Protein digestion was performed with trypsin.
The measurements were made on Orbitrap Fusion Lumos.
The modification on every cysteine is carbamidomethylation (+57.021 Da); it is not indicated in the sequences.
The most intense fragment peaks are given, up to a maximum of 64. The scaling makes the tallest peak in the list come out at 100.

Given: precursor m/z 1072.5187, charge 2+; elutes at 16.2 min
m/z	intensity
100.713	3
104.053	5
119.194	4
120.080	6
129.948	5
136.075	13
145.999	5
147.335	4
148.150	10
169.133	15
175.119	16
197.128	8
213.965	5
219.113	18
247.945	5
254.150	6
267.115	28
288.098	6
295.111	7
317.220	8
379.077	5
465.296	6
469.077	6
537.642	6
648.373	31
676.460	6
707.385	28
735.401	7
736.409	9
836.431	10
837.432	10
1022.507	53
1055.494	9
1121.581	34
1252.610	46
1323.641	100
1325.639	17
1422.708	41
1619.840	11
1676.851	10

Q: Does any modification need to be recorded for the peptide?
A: No modification to report.

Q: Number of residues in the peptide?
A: Residues: 19.

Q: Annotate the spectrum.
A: 175.119 y1 +R; 707.385 y6; 836.431 y7 +E; 1022.507 y8 +W; 1121.581 y9 +V; 1252.610 y10 +M; 1323.641 y11 +A; 1422.708 y12 +V; 295.111 b2 +YM; 267.115 a2; 169.133 internal PV-CO; 197.128 internal PV; 254.150 internal GPV; 104.053 imm M; 136.075 imm Y; 837.432 y7+i

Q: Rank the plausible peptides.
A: YMSSGPVVAMVWEGYNVVR, very strong